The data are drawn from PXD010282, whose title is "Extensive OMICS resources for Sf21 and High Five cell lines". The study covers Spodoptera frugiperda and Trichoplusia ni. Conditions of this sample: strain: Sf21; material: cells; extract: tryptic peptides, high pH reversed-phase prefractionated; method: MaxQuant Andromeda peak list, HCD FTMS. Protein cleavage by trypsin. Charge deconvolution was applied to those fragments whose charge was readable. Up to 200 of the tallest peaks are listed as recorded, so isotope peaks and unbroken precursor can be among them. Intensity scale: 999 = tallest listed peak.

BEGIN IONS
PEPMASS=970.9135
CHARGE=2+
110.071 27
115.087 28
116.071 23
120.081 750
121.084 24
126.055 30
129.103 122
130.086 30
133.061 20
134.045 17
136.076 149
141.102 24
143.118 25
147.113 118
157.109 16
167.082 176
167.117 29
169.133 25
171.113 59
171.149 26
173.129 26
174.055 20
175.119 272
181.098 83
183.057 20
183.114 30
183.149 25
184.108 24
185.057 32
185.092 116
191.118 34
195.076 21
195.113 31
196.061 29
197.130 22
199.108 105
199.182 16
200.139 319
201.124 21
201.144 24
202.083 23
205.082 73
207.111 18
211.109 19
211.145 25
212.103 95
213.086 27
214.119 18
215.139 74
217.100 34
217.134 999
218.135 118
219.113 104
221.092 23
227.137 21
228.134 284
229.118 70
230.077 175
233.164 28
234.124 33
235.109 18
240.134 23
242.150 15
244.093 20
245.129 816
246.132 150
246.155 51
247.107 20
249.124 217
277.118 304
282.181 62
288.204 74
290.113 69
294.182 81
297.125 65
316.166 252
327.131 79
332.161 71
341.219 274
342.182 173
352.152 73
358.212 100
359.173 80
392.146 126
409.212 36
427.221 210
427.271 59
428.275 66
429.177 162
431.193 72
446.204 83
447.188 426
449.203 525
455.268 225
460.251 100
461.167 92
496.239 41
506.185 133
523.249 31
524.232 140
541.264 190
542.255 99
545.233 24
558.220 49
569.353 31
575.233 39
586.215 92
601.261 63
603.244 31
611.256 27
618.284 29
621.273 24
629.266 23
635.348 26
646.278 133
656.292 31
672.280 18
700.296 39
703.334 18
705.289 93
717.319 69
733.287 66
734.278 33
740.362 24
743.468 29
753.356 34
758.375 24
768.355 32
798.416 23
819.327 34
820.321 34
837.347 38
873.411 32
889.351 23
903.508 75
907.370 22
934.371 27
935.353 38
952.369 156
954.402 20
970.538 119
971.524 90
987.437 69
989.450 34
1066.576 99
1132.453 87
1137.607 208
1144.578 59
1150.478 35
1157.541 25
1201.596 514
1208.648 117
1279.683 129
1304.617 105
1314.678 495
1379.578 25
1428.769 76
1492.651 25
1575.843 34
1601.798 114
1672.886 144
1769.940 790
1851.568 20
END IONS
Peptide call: FEDNPFSDPTIDNPFAD (prob. 0.99)
Mods: none
Chemical formula: C87H117N19O32
Calculated mass: 1939.8112 Da
Share of listed intensity explained: 27%
Bond coverage: 11 of 16
Measured neutral mass: 1939.812 Da
Cleavage: one end was not made by the enzyme
Ions assigned: 134.045 (y1); 205.082 (y2); 352.152 (y3); 449.203 (y4); 989.450 (y9); 277.118 (b2); 392.146 (b3); 506.185 (b4); 603.244 (b5); 837.347 (b7); 952.369 (b8); 1150.478 (b10); 1492.651 (b13); 431.193 (y4-H2O); 545.233 (y5-H2O); 586.215 (b5-NH3); 733.287 (b6-NH3); 819.327 (b7-H2O); 820.321 (b7-NH3); 934.371 (b8-H2O); 935.353 (b8-NH3); 1132.453 (b10-H2O); 249.124 (a2); 316.166 (int PFA); 327.131 (int DNP); 332.161 (int PFS); 359.173 (int NPF); 427.221 (int DPTI); 446.204 (int NPFS); 447.188 (int PFSD); 541.264 (int PTIDN); 120.081 (immonium F); 121.084 (immonium F M+1)